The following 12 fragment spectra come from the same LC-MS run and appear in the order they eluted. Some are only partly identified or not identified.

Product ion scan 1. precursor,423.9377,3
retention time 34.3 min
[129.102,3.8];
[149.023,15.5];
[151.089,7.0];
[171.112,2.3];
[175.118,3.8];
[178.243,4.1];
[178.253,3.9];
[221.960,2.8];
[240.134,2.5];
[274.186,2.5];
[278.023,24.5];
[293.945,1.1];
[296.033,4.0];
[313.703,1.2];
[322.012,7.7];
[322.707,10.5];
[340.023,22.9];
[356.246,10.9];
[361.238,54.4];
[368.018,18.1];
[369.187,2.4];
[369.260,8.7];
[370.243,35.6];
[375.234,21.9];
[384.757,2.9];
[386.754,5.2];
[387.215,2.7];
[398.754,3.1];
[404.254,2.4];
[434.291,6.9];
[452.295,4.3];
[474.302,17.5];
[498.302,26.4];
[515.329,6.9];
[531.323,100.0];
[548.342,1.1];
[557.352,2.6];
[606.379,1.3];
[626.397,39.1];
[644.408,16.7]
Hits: {"RVLEKLGVTVR": "near certain, 99%"}
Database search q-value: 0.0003
Labelled peaks:
y1	175.118
y2	274.186
y3	375.234
y4	474.302
y5	531.323
y6	644.408
y6 2+	322.707
y7 2+	386.754
y10 2+	557.352
b3	369.260
b4	498.302
b5	626.397
b5 2+	313.703
b6 2+	370.243
b7 2+	398.754
b10 2+	548.342
b6-H2O 2+	361.238
LG internal	171.112

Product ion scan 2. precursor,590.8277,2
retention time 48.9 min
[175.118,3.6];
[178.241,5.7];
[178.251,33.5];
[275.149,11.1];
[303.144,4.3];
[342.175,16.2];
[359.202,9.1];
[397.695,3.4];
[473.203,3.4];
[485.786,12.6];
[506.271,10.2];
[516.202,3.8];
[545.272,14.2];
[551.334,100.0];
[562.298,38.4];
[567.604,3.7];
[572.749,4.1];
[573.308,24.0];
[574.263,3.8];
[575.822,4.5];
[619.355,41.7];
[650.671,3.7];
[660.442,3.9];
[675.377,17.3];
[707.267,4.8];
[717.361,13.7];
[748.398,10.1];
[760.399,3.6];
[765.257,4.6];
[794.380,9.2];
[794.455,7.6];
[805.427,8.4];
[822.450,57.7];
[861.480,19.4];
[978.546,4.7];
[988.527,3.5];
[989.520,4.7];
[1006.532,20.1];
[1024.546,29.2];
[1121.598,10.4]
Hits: {"RYIEIFPSR": "near certain, 99%"}
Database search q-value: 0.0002
Labelled peaks:
y1	175.118
y3	359.202
y4	506.271
y5	619.355
y6	748.398
y7	861.480
y8	1024.546
b4	562.298
b5	675.377
b6	822.450
b8	1006.532
y3-NH3	342.175
b2-NH3	303.144
b4-NH3	545.272
b6-NH3	805.427
b8-H2O	988.527
a6	794.455

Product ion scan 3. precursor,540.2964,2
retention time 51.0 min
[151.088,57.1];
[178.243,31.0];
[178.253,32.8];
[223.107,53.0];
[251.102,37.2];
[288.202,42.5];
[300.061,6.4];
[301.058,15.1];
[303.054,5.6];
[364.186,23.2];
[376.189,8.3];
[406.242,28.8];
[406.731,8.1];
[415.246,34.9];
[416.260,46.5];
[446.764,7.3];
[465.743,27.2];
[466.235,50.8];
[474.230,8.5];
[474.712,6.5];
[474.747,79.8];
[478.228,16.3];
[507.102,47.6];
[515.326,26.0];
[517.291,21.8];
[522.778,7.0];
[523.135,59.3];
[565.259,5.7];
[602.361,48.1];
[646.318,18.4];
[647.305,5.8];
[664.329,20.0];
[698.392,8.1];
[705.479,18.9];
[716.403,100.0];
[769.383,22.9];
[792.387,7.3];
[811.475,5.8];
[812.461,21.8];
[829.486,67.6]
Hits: {"SYLNSVQRL": "near certain, 99%"}
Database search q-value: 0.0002
Labelled peaks:
y2	288.202
y3	416.260
y4	515.326
y5	602.361
y6	716.403
y7	829.486
y7 2+	415.246
b2	251.102
b3	364.186
b4	478.228
b5	565.259
b6	664.329
b7	792.387
b8 2+	474.747
y6-H2O	698.392
y7-H2O	811.475
y7-NH3	812.461
y7-H2O 2+	406.242
y7-NH3 2+	406.731
b6-H2O	646.318
b6-NH3	647.305
b8-H2O 2+	465.743
b8-NH3 2+	466.235
a2	223.107

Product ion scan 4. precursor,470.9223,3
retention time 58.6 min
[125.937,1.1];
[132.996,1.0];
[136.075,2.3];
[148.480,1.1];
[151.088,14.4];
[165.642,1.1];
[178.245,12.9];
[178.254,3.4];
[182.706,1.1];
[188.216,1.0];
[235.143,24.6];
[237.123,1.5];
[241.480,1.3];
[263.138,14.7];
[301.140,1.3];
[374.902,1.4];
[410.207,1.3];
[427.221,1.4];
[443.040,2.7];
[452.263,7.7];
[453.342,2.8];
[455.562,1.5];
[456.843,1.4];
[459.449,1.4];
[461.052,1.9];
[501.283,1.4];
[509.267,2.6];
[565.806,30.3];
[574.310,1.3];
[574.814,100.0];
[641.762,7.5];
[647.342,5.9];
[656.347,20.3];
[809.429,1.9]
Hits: {"VYFVVFPFFFV": "very likely, 90%"}
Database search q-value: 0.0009
Labelled peaks:
y5	656.347
b2	263.138
b3	410.207
b4	509.267
a2	235.143
immonium Y	136.075

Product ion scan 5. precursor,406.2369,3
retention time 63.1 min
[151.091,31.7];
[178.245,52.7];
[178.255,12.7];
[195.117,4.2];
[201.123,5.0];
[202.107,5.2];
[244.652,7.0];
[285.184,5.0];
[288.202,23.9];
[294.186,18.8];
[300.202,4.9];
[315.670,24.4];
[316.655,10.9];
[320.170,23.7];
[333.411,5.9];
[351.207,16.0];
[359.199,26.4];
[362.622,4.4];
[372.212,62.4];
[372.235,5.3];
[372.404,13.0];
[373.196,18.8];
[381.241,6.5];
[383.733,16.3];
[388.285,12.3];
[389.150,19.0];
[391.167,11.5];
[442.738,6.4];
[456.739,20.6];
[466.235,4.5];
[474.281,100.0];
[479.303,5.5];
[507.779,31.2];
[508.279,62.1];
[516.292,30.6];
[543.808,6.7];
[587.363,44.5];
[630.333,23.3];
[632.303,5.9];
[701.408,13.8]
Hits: {"M(+15.99)ALAARLWRL": "toss-up, 45%", "KLVSSDLWRI": "long shot, 25%"}
More than one sequence is compatible with the scan.
Labelled peaks, taking the likeliest candidate:
y2	288.202
y3	474.281
y4	587.363
y4 2+	294.186
y5 2+	372.235
b6	630.333
b6 2+	315.670
b7 2+	372.212
b8-NH3 2+	456.739

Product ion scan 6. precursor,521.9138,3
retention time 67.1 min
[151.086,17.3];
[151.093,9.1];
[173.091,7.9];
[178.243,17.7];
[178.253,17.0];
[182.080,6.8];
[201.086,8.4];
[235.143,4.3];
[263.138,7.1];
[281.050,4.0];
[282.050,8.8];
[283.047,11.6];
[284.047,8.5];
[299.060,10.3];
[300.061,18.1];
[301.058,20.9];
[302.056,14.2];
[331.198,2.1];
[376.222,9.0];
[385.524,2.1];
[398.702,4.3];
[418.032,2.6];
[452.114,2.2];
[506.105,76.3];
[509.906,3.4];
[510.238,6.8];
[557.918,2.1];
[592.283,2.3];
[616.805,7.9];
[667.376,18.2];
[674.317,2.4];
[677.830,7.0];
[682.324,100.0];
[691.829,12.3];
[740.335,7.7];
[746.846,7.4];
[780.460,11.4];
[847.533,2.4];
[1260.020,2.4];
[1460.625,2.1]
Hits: {"AEMEHLLERSWY": "very likely, 90%"}
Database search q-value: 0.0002
Labelled peaks:
y1	182.080
y5	740.335
y9 2+	616.805
y10 2+	682.324
y11 2+	746.846
b2	201.086
b11 2+	691.829
a2	173.091

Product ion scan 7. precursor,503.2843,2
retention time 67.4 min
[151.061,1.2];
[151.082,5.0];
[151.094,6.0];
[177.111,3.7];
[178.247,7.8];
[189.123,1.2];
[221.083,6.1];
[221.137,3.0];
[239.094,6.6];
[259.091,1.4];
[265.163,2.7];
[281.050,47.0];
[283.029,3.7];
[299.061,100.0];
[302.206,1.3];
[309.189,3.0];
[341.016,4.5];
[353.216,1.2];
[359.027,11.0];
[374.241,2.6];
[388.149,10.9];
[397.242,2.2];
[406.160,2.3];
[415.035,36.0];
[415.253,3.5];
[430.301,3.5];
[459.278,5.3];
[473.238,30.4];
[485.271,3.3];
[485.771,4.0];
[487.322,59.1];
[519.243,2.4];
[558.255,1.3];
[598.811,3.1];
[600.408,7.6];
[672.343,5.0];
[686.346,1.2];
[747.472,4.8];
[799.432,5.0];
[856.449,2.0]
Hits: {"EEFIGKIGI": "near certain, 99%"}
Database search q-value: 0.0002
Labelled peaks:
y2	189.123
y3	302.206
y4	430.301
y5	487.322
y6	600.408
y7	747.472
y7 2+	374.241
b2	259.091
b3	406.160
b4	519.243
b3-H2O	388.149
b5-H2O	558.255
b6-H2O	686.346
b7-H2O	799.432
b8-H2O	856.449

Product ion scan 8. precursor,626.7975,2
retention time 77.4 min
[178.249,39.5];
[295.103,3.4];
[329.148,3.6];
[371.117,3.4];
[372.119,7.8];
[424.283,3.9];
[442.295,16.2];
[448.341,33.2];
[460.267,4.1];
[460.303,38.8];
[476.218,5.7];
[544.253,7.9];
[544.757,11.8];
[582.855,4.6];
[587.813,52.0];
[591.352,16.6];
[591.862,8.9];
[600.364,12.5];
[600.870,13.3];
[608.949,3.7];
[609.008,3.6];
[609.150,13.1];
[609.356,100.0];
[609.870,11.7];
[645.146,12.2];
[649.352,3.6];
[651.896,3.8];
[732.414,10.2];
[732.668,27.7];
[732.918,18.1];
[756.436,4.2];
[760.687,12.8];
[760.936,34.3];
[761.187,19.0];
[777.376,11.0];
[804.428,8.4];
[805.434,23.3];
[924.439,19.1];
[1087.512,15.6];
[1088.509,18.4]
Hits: {"KEYENIFYF": "very likely, 90%"}
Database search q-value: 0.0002
Labelled peaks:
y2	329.148
y3	476.218
b6	777.376
b7	924.439
b8	1087.512
b8 2+	544.253
b8 isotope	1088.509

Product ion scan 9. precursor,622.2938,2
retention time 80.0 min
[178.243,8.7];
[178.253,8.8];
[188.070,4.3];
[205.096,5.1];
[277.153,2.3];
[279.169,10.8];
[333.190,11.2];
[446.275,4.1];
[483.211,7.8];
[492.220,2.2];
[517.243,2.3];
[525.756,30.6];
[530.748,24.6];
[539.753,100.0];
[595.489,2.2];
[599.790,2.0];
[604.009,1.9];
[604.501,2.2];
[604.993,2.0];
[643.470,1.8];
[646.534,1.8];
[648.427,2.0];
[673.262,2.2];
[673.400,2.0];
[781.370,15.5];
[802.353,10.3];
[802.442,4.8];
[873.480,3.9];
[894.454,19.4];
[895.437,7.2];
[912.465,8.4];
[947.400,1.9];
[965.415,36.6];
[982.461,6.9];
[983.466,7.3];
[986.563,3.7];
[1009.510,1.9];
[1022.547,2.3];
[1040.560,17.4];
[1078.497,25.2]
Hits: {"SM(+15.99)TRYFYLF": "near certain, 99%"}
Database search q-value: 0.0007
Labelled peaks:
y2	279.169
y7	1009.510
b4	492.220
b6	802.353
b7	965.415
b7 2+	483.211
b8	1078.497
b8 2+	539.753
b7-H2O	947.400
b8-H2O 2+	530.748
YL internal	277.153
Probable second peptide in the scan: EELAENILKW [z=2] - y1 205.096, y2 333.190, y3 446.275, y5 673.400, y6 802.442, y7 873.480, b8 912.465, y8 986.563, b9 1040.560

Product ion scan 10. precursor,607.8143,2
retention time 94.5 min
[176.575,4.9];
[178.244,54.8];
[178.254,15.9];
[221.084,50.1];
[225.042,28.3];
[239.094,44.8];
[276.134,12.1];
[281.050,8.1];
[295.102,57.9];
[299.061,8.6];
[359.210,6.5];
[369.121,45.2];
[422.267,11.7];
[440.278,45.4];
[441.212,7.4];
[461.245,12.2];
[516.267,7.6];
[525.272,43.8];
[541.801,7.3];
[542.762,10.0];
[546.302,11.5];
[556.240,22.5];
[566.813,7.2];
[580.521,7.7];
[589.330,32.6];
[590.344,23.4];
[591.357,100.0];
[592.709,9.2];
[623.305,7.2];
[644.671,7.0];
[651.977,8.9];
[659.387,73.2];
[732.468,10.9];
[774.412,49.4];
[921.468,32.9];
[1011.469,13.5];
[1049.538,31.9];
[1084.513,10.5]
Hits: {"REFLLDFQF": "near certain, 99%"}
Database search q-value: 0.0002
Labelled peaks:
y3	441.212
y4	556.240
b4	546.302
b5	659.387
b6	774.412
b7	921.468
b7 2+	461.245
b8	1049.538
b8 2+	525.272
y2-H2O	276.134
b8-H2O 2+	516.267

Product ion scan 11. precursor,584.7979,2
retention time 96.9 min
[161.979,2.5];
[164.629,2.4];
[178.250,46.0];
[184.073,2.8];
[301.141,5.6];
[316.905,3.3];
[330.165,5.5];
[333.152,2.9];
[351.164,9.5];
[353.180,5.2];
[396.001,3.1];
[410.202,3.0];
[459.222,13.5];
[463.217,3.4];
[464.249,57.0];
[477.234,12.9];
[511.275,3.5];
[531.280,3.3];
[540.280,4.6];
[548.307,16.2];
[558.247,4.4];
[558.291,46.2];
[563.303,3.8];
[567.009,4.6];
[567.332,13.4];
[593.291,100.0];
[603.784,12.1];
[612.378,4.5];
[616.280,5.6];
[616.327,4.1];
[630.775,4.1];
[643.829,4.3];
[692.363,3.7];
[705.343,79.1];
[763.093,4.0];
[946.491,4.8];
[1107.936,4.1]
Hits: {"SEIFVELQGF": "near certain, 99%"}
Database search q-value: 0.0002
Labelled peaks:
y3	351.164
y4	464.249
y5	593.291
y6	692.363
b3	330.165
b4	477.234
b6	705.343
b8	946.491
y3-H2O	333.152
b4-H2O	459.222
b5-H2O	558.291

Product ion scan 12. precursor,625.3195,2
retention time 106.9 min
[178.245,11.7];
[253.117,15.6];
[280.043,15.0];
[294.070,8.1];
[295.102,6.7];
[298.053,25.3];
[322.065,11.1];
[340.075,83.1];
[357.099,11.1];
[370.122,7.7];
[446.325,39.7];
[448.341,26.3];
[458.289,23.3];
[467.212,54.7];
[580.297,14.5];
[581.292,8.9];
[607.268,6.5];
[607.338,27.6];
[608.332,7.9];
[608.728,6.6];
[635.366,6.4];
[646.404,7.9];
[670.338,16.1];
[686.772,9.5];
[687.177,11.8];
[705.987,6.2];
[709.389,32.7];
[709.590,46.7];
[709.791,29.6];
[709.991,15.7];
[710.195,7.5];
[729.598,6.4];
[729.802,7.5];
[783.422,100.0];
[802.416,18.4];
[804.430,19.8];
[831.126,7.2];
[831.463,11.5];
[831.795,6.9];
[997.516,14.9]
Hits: {"AELQDLLDVSF": "very likely, 90%"}
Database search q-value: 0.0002
Labelled peaks:
y2	253.117
y4	467.212
y5	580.297
b6	670.338
b7	783.422
b9	997.516

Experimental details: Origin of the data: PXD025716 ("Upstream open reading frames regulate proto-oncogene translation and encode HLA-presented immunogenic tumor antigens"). The biological source of the sample is Homo sapiens. Sample conditions: material: CD34-enriched hematopoietic progenitor cells from mobilized blood; clinical group: benign (no hematological malignancy); extract: HLA class I peptides (W6/32 immunoaffinity); method: nano-LC-MS/MS, Orbitrap Fusion Lumos, CID, positive. The peptides were analyzed without enzymatic digestion. Note that fragmentation was by CID.